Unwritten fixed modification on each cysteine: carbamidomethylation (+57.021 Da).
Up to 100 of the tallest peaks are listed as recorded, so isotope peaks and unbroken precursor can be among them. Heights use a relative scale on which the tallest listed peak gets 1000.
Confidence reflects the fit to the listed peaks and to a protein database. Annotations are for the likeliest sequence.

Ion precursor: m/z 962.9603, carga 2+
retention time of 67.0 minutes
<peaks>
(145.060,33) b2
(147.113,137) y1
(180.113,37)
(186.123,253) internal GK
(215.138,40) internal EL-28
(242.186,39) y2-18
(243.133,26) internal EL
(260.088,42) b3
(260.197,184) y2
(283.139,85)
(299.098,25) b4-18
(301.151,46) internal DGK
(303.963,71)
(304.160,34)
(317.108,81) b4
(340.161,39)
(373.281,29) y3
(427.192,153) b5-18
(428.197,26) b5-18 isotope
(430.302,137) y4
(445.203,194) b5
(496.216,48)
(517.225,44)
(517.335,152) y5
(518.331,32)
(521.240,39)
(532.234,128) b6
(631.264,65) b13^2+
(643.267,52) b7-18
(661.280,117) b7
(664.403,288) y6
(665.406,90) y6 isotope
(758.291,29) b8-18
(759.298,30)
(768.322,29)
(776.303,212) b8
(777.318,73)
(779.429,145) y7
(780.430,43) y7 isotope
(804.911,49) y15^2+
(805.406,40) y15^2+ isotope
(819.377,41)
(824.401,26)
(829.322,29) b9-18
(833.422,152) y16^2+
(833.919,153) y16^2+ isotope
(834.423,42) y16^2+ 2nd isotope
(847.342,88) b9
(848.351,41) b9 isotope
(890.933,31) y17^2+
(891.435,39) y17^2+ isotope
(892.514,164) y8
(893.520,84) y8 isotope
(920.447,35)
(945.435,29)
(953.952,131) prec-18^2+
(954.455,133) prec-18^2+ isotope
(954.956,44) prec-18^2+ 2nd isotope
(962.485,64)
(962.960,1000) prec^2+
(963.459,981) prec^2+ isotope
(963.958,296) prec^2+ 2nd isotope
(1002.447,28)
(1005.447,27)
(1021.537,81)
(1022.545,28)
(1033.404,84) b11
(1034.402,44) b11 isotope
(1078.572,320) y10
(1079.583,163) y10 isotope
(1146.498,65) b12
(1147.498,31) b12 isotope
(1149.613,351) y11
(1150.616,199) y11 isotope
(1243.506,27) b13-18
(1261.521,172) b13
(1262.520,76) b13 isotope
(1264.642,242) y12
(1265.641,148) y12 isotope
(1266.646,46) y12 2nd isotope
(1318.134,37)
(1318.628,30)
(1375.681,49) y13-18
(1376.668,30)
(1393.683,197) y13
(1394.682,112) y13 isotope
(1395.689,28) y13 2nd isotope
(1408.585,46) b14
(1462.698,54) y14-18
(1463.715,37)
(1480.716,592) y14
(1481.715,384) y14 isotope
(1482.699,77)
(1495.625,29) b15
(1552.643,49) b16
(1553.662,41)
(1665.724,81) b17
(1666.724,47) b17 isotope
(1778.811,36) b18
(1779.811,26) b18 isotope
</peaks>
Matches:
* SGDGKSEDAGELDFSGLLK, probability 0.99
Modified residues: none; Molecular formula: C81H129N21O33; Error: -0.1 ppm; Bonds covered: 16 of 18; Source protein: Myosin-binding protein C, fast-type (Mybpc2, Q5XKE0); Precursor neutral mass: 1923.906 Da; Order taken from the database: S1-G2, G10-E11

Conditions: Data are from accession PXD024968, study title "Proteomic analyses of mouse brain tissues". Taxonomy: Mus musculus. Proteins were proteolysed with trypsin. Fragment spectra were generated by HCD and measured on Q Exactive HF.